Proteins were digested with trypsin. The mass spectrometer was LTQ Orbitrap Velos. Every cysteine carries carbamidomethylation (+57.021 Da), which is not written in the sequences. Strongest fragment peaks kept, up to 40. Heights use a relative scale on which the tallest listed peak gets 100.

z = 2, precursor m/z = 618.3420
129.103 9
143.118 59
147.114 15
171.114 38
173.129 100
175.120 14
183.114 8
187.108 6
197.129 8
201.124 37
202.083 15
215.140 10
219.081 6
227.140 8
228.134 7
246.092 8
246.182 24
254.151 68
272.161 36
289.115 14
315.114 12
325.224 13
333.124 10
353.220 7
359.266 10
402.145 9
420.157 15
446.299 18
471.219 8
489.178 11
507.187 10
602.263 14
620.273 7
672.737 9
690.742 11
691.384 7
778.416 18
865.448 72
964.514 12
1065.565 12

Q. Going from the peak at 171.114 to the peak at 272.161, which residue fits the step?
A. Observed 101.047, residue mass 101.048, matched to threonine (T).

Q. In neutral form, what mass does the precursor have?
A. In daltons, 1234.669, from (m/z − 1.00728) × 2.

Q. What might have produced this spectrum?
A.
- GITVSSNMSIVK | 99%

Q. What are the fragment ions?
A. [(173.129, "int TV-CO"), (865.448, "y(8)"), (254.151, "b(3)-H2O"), (143.118, "a(2)"), (171.114, "b(2)"), (201.124, "int TV"), (272.161, "b(3)"), (246.182, "y(2)"), (446.299, "y(4)"), (778.416, "y(7)"), (202.083, "int SN"), (147.114, "y(1)"), (420.157, "int SSNM"), (289.115, "int SSN"), (1065.565, "y(10)"), (315.114, "int SNM-H2O"), (964.514, "y(9)"), (333.124, "int SNM"), (359.266, "y(3)"), (215.140, "int IT"), (129.103, "y(1)-H2O"), (183.114, "int TV-H2O"), (246.092, "int NM"), (197.129, "int IT-H2O"), (353.220, "b(4)-H2O"), (691.384, "y(6)"), (187.108, "int VS"), (219.081, "int MS")]

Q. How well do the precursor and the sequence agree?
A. Using the theoretical m/z of 618.3368, one obtains an error of +8.3 ppm.